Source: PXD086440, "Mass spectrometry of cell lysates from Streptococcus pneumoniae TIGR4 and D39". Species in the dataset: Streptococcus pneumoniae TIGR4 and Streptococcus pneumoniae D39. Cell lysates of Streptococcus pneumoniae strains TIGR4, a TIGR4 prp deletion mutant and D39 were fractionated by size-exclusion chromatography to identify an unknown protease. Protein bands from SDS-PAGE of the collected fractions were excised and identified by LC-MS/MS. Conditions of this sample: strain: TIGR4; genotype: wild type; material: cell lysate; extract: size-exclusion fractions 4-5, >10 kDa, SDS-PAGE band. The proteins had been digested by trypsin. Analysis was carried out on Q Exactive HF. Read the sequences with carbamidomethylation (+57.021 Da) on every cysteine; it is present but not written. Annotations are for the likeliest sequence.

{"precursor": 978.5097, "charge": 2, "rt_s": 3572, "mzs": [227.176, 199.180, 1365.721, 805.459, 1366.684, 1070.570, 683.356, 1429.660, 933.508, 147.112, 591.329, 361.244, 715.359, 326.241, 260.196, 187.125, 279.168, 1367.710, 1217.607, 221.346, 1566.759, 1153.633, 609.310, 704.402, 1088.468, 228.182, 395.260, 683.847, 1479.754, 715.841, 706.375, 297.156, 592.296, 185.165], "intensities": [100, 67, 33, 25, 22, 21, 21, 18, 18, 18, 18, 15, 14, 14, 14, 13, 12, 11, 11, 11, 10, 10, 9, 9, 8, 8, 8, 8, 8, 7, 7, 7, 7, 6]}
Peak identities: 147.112 (y1 +K); 260.196 (y2 +L); 361.244 (y3 +T); 591.329 (y5 +TE); 704.402 (y6 +L); 805.459 (y7 +T); 933.508 (y8 +Q); 1070.570 (y9 +H); 1217.607 (y10 +M(ox)); 609.310 (y10 2+); 715.359 (y12 2+ +PD); 227.176 (b2 +IL); 326.241 (b3 +V); 683.356 (b12 2+); 1566.759 (y14-CH4SO); 395.260 (b4-H2O); 199.180 (a2)
Likeliest peptide: ILVSNPDM(ox)HQTLTETLK 99%
Elemental formula: C84H142N22O29S
Calculated mass: 1955.0034 Da
Error: +0.8 ppm
Intensity explained: 66%
Backbone bonds with an ion: 12 of 16
Protein match: DhaL domain-containing protein (SPD_0403, A0A0H2ZQS9)
Protein's organism: Streptococcus pneumoniae
Neutral mass: 1955.005 Da
Order taken from the database: S4-N5, P6-D7, T13-E14